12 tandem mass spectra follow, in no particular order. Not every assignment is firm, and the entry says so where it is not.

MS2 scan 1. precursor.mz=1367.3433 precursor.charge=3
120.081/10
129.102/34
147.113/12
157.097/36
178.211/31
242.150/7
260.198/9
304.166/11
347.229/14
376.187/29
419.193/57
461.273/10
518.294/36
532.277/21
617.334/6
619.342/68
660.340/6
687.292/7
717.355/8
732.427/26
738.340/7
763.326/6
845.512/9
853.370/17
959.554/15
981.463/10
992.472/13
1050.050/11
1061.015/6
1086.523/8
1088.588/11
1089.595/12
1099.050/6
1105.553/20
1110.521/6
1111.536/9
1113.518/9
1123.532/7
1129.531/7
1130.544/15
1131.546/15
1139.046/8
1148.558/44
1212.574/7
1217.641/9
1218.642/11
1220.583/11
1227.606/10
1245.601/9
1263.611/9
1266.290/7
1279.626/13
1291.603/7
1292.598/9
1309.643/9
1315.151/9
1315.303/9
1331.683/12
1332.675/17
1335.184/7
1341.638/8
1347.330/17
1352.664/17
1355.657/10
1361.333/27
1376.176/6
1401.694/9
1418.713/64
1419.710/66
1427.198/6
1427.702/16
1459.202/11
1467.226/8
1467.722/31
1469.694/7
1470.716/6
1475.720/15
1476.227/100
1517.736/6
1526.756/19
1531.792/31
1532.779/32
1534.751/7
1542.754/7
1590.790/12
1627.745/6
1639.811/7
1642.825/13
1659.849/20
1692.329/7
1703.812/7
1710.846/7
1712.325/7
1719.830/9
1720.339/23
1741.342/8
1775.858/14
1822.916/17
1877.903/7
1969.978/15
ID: unassigned

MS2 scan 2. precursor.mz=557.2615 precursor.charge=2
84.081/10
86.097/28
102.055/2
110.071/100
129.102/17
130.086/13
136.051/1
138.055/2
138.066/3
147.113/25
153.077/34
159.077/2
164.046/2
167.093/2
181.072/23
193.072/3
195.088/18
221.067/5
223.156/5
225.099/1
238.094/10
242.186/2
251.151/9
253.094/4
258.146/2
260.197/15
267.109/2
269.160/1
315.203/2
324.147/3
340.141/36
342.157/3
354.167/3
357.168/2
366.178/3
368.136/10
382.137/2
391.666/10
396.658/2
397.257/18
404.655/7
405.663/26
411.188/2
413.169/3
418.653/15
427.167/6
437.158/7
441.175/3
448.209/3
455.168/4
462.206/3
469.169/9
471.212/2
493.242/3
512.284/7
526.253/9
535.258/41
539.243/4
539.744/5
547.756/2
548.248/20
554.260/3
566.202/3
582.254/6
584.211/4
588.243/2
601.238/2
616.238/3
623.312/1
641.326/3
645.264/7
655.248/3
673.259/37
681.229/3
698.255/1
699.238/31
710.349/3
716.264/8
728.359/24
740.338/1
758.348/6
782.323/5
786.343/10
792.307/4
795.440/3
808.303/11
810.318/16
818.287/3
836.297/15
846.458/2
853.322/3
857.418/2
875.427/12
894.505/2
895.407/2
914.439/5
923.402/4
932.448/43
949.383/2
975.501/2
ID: (ac)-HGFSEDHIK as its M+2 isotope
ID confidence: very likely, 90%
Annotation:
Imm-K-NH3: 84.081
Imm-L/I: 86.097
Imm-E: 102.055
Imm-H: 110.071
y1-H2O: 129.102
y1-NH3: 130.086
y1: 147.113
y2-H2O: 242.186
y2: 260.197
internal DHI: 366.178
internal EDH: 382.137
y3: 397.257
internal SEDH: 469.169
y4: 512.284
y5-H2O: 623.312
y5: 641.326
y6-H2O: 710.349
y6: 728.359
y7-H2O: 857.418
y7: 875.427
y8-H2O: 914.439
y8: 932.448

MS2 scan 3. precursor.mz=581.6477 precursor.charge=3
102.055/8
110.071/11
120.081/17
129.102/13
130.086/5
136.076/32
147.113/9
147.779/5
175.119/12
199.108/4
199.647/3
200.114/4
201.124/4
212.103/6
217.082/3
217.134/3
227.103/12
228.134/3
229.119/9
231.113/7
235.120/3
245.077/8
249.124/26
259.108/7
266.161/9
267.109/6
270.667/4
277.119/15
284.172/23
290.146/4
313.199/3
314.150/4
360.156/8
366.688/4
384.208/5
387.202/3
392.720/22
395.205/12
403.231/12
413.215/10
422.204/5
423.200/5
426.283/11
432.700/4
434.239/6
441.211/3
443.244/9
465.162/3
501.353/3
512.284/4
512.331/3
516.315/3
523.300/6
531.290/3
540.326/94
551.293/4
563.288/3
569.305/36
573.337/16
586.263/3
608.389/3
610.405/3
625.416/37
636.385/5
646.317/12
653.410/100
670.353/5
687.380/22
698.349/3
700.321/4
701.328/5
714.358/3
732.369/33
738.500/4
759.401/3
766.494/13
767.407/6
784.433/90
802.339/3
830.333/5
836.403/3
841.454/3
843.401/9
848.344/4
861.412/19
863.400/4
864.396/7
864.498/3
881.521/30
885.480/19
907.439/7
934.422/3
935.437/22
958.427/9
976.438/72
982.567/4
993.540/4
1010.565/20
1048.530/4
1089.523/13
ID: no peptide assigned

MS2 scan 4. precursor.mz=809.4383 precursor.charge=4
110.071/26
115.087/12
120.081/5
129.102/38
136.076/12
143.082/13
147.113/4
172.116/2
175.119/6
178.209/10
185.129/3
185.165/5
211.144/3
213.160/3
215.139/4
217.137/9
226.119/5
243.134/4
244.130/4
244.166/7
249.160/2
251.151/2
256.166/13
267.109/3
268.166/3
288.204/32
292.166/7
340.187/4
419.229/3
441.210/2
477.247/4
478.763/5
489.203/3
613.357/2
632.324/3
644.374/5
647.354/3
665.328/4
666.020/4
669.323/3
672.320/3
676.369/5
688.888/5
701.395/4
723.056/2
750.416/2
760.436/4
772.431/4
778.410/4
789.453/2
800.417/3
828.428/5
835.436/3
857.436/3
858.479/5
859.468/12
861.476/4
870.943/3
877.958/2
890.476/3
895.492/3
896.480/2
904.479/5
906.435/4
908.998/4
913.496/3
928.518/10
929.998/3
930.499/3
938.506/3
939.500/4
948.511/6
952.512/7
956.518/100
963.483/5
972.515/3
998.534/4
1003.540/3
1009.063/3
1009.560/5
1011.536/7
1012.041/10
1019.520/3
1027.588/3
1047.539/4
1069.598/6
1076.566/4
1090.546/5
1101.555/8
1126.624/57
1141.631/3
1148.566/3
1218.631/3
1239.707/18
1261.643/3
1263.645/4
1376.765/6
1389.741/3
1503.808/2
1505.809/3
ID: (ac)-VIYKEIDADKISTPLEHIGIPSQQIDLR as its M+1 isotope
ID confidence: near certain, 98%
Annotation:
Imm-H: 110.071
Imm-Y: 136.076
y1: 175.119
internal PL: 211.144
internal EI-CO: 215.139
internal EI: 243.134
internal DK: 244.130
internal HI: 251.151
internal EH: 267.109
internal GIP: 268.166
y2: 288.204
internal YK: 292.166
internal PLE: 340.187
internal PSQQ: 441.210
internal PLEH: 477.247
y8²⁺: 478.763
y5: 644.374
internal PLEHIG: 647.354
internal PSQQID: 669.323
y12²⁺: 688.888
y6: 772.431
y15²⁺: 858.479
y7: 859.468
y16²⁺: 908.998
y8-H2O: 938.506
y8-H2O iso1: 939.500
y17²⁺: 952.512
y8: 956.518
y18²⁺: 1009.063
y18²⁺ iso1: 1009.560
y9: 1069.598
y10: 1126.624
y11: 1239.707
y12: 1376.765
y13: 1505.809

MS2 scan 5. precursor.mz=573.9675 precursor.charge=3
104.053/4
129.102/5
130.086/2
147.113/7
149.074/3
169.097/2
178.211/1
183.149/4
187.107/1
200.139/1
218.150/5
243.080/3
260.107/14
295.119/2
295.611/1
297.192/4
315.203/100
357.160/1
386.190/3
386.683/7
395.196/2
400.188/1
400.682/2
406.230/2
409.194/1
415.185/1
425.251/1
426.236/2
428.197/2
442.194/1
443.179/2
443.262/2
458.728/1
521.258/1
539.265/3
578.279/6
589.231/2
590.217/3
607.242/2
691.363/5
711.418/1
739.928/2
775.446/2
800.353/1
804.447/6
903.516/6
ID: QHGHM(ox)PIVLIGDSTAK
ID confidence: near certain, 99%
Annotation:
Imm-M: 104.053
y1-H2O: 129.102
y1-NH3: 130.086
y1: 147.113
y2-H2O: 200.139
y2: 218.150
b5-H2O²⁺: 295.119
b5-NH3²⁺: 295.611
b7-H2O²⁺: 400.188
b7-NH3²⁺: 400.682
y4: 406.230
b7²⁺: 409.194
b4-H2O: 442.194
b4-NH3: 443.179
b8²⁺: 458.728
y5: 521.258
y6: 578.279
b5-H2O: 589.231
b5-NH3: 590.217
b5: 607.242
y7: 691.363
b7-NH3: 800.353
y8: 804.447
y9: 903.516

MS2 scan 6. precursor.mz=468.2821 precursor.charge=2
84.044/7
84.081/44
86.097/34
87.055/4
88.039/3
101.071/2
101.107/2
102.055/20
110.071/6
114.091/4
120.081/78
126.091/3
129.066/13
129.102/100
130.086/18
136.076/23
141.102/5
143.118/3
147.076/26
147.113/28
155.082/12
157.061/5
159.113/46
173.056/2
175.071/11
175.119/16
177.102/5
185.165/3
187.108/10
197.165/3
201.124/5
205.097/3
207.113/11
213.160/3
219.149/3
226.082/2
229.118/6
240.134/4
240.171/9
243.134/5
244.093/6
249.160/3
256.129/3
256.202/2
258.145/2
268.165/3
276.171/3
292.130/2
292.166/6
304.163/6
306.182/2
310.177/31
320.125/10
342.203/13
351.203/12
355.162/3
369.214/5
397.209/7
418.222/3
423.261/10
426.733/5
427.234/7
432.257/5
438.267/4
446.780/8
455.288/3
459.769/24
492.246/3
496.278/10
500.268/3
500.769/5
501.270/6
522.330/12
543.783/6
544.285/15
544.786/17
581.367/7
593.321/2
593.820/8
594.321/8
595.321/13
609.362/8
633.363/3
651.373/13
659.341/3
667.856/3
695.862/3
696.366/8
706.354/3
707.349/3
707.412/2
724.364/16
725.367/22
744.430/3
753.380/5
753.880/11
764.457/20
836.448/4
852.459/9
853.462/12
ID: no confident match

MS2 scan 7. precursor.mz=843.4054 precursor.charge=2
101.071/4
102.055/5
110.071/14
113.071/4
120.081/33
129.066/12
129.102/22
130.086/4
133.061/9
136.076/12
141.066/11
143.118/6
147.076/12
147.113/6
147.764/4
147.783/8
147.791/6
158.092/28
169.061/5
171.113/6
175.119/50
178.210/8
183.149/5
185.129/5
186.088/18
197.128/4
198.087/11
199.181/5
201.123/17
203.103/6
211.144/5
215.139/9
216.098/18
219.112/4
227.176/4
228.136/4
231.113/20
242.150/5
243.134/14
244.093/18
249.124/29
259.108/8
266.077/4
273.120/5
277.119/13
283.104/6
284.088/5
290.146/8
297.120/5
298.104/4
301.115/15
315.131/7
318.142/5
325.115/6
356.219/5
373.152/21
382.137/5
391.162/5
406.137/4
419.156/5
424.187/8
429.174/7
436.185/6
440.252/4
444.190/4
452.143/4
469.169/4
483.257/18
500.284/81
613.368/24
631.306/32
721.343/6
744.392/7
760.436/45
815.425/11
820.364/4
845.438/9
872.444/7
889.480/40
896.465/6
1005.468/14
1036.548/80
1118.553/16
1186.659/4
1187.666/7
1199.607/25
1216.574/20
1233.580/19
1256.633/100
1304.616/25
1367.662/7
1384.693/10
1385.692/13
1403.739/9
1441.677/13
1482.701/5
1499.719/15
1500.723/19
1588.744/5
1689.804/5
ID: NAN(deam)QGYFEFLPIDR as its M+1 isotope
ID confidence: near certain, 99%
Annotation:
Imm-Q: 101.071
Imm-E: 102.055
Imm-F: 120.081
Imm-Y: 136.076
a2: 158.092
b2-NH3: 169.061
y1: 175.119
internal LP-CO: 183.149
b2: 186.088
internal LP: 211.144
internal N(deam)Q-CO: 216.098
internal N(deam)Q: 244.093
internal FE-CO: 249.124
internal FE-H2O: 259.108
a3: 273.120
internal FE: 277.119
b3-H2O: 283.104
b3-NH3: 284.088
y2: 290.146
b3: 301.115
internal AN(deam)Q: 315.131
internal FEF: 424.187
b4: 429.174
b5-NH3: 469.169
y4-NH3: 483.257
y4: 500.284
y5: 613.368
y6: 760.436
y7: 889.480
y8: 1036.548
y9: 1199.607
y10: 1256.633
y11-NH3: 1367.662
y11: 1384.693
y11 iso1: 1385.692
y12-NH3: 1482.701
y12: 1499.719
y12 iso1: 1500.723

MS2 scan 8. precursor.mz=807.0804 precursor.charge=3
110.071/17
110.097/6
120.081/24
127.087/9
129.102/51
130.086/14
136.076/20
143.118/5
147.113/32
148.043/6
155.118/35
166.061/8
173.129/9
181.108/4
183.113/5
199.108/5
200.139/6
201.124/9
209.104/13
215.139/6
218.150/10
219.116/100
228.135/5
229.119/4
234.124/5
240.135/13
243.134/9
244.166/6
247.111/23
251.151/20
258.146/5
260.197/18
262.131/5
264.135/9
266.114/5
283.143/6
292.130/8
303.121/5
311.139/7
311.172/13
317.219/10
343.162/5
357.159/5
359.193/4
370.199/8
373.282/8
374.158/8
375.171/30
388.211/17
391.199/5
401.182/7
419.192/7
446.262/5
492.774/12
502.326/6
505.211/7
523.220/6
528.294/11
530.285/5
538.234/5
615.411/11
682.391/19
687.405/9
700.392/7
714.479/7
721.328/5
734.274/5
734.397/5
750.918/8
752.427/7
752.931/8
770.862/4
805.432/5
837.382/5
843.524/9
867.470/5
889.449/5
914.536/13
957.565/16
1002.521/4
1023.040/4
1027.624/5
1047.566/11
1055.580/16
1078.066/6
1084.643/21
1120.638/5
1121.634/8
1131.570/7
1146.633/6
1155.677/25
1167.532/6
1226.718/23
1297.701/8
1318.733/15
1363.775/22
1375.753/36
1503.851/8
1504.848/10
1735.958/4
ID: M(ox)VQYFTEKGPTYNEVIEIIK as its M+1 isotope
ID confidence: near certain, 99%
Annotation:
Imm-F: 120.081
y1-H2O: 129.102
y1-NH3: 130.086
Imm-Y: 136.076
y1: 147.113
b2-CH4SO: 183.113
a2: 219.116
b2: 247.111
y2: 260.197
b3-CH4SO: 311.172
internal NEV: 343.162
b3-H2O: 357.159
internal TEK: 359.193
y3: 373.282
b3: 375.171
internal VQY: 391.199
internal GPTY: 419.192
y4: 502.326
b4: 538.234
y5: 615.411
y6: 714.479
y13²⁺: 752.427
y13²⁺ iso1: 752.931
y7: 843.524
y15²⁺: 867.470
y8: 957.565
y18-NH3²⁺: 1078.066
y9: 1120.638
y9 iso1: 1121.634
y11: 1318.733
y12: 1375.753
y13: 1503.851
y13 iso1: 1504.848

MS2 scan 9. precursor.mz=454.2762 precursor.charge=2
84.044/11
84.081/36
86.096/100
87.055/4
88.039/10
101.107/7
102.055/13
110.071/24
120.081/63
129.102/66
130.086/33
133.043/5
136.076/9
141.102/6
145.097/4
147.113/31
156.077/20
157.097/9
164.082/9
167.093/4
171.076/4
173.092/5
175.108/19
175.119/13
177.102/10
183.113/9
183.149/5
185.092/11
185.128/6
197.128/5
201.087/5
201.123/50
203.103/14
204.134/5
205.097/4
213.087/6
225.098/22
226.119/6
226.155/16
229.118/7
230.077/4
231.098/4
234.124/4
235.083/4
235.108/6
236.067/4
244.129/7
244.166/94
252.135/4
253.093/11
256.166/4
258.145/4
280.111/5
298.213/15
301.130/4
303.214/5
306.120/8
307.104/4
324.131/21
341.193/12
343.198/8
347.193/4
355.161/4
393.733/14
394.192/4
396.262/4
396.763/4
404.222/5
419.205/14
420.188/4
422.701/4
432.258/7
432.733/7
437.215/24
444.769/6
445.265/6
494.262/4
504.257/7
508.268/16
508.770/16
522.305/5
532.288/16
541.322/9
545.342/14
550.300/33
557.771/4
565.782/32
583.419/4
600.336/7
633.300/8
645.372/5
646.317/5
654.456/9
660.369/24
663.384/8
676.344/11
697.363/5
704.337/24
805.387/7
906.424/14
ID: N(deam)HAILIPK as its M+1 isotope
ID confidence: near certain, 99%
Annotation:
Imm-K-NH3: 84.081
Imm-L/I: 86.096
a1: 88.039
Imm-K: 101.107
Imm-H: 110.071
y1-H2O: 129.102
y1-NH3: 130.086
y1: 147.113
a2: 225.098
y2-H2O: 226.155
b2-H2O: 235.083
b2-NH3: 236.067
y2: 244.166
b2: 253.093
internal AIL: 298.213
b3-H2O: 306.120
b3-NH3: 307.104
b3: 324.131
y7²⁺: 396.262
y7²⁺ iso1: 396.763
b4-H2O: 419.205
b4-NH3: 420.188
b4: 437.215
p-H2O²⁺: 444.769
p-NH3²⁺: 445.265
a5: 522.305
b5-H2O: 532.288
b5: 550.300
y5: 583.419
b6-H2O: 645.372
y6: 654.456
b6: 663.384

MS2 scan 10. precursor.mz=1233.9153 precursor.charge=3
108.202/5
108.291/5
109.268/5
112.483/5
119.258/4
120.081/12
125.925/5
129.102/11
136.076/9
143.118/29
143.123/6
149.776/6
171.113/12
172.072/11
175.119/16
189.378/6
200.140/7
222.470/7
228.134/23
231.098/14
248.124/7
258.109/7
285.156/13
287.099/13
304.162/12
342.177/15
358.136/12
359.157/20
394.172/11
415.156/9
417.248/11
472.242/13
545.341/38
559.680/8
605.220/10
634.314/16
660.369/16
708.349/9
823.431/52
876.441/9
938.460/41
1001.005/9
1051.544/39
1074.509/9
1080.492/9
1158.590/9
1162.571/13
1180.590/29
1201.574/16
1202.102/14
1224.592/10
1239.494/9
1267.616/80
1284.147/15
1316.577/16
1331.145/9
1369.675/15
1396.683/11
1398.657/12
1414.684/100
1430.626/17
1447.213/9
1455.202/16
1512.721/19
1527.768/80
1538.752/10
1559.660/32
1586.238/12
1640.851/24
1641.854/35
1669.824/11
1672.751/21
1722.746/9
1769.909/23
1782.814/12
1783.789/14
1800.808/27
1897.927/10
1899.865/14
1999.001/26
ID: GINGDAFDGNGN(deam)YSFGITEQIIFSEIDYDKIER as its M+1 isotope
ID confidence: toss-up, 50%
Lower-ranked matches: GINGDAFDGN(deam)GNYSFGITEQIIFSEIDYDKIER as its M+1 isotope (toss-up, 40%)
Annotation, taking the likeliest candidate:
Imm-F: 120.081
Imm-Y: 136.076
a2: 143.118
b2: 171.113
internal NG: 172.072
y1: 175.119
internal IN-CO: 200.140
internal IN: 228.134
internal TE: 231.098
internal EQ: 258.109
b3: 285.156
internal NGD: 287.099
y2: 304.162
b4: 342.177
internal NGDA: 358.136
internal TEQ: 359.157
y3: 417.248
internal ITEQ: 472.242
y4: 545.341
y10²⁺: 634.314
y5: 660.369
y6: 823.431
y14-NH3²⁺: 876.441
y7: 938.460
y8: 1051.544
y19²⁺: 1158.590
y9-H2O: 1162.571
y9: 1180.590
y20²⁺: 1202.102
y10: 1267.616
y23²⁺: 1369.675
y11-H2O: 1396.683
y11: 1414.684
y25²⁺: 1455.202
y26²⁺: 1512.721
y12: 1527.768
y27²⁺: 1586.238
y13: 1640.851
y13 iso1: 1641.854
y16: 1999.001

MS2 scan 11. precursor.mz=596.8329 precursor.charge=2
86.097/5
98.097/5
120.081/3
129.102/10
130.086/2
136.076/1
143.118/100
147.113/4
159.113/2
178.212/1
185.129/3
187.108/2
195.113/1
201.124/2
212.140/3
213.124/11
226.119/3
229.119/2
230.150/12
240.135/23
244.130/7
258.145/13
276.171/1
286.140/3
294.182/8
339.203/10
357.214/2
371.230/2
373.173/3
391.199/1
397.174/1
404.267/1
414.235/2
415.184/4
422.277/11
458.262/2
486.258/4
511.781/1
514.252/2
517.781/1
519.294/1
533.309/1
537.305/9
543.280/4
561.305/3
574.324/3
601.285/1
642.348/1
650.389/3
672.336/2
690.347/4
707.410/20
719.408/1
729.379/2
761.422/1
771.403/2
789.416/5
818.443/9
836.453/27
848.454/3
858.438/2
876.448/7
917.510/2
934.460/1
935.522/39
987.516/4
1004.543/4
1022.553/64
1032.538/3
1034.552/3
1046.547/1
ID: (ac)-KSLDGKSVGIF
ID confidence: very likely, 95%
Annotation:
Imm-L/I: 86.097
Imm-F: 120.081
a1: 143.118
internal SV-CO: 159.113
internal SV: 187.108
internal SL: 201.124
internal SVG-H2O: 226.119
internal LD: 229.119
a2: 230.150
b2-H2O: 240.135
internal SVG: 244.130
b2: 258.145
internal LDG: 286.140
internal SVGI: 357.214
b3: 371.230
internal SLDG: 373.173
internal LDGK: 414.235
a4: 458.262
b4: 486.258
y10²⁺: 511.781
b5: 543.280
y6: 650.389
y7: 707.410
y9-H2O: 917.510
y9: 935.522
y10-H2O: 1004.543
y10: 1022.553

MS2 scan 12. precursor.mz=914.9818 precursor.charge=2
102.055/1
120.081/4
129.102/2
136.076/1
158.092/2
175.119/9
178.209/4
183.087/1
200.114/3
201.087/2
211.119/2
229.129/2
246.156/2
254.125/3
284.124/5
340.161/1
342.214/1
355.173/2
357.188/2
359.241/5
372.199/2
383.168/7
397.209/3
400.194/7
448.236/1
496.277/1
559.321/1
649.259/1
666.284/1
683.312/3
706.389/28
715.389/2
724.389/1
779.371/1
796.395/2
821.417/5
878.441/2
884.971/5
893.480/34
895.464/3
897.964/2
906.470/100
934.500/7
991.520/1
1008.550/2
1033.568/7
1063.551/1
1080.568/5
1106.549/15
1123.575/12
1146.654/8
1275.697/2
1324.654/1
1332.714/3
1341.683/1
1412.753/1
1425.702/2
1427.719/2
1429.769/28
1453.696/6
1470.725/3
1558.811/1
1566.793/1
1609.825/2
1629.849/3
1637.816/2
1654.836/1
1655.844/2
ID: (ac)-RAEPGELVLDFAELAR as its M+1 isotope
ID confidence: near certain, 99%
Annotation:
Imm-E: 102.055
Imm-F: 120.081
y1-NH3: 158.092
y1: 175.119
y2-NH3: 229.129
y2: 246.156
internal EPG: 284.124
y3-NH3: 342.214
y3: 359.241
internal PGEL: 397.209
internal PGELV: 496.277
y5: 559.321
y6: 706.389
y13²⁺: 715.389
y7: 821.417
y8: 934.500
y9: 1033.568
y10: 1146.654
y11: 1275.697
y12: 1332.714
y13-NH3: 1412.753
y13: 1429.769
y14: 1558.811
y15: 1629.849

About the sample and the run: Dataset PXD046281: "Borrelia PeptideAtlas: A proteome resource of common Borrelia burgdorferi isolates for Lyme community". Material from Borreliella burgdorferi was analysed.